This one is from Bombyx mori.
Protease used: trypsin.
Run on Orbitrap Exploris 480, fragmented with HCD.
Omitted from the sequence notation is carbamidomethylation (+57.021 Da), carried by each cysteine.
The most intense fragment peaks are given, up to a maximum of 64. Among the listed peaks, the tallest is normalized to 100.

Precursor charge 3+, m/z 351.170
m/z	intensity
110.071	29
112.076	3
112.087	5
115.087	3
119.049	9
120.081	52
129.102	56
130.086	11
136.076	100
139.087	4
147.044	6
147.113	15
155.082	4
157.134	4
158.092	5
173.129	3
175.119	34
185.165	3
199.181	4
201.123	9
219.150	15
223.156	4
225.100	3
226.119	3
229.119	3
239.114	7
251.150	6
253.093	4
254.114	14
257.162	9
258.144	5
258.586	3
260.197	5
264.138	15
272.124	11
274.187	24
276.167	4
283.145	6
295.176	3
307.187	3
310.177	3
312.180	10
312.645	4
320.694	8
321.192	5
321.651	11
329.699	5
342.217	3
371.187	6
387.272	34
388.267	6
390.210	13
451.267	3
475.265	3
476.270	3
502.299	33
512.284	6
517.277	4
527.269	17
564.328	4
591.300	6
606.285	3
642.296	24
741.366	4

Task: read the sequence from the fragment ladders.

For precursor m/z 351.170 and charge 3+: neutral mass 1050.488 Da.

y series, read from the C-terminus, beginning at water plus a proton (19.018):
y1 175.119: +156.101 = R
y2 276.167: +101.048 = T
y3 390.210: +114.043 = N
y4 527.269: +137.059 = H
y5 642.296: +115.027 = D
y6 741.366: +99.070 = V
From the end of the y ladder to the whole peptide (MH+): 310.13 = a gap (could be F + Y, in either order)

So far the sequence reads (310.13 Da)VDHNTR, with masses in place of the unread parts.

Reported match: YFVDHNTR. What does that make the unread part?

310.13: YF, 310.132 by calculation
The whole peptide comes to 1050.488 Da, against 1050.488 measured.

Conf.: 0.99
What each peak is: y1 (175.119); y2 (276.167); y3 (390.210); y4 (527.269); y4^2 (264.138); y5 (642.296); y5^2 (321.651); y6 (741.366); y6^2 (371.187); y1-17 (158.092); y5-18^2 (312.645); a2 (283.145); int DH-28 (225.100); int DH (253.093); imm(H) (110.071); imm(R-17) (112.087); imm(F) (120.081); imm(Y) (136.076)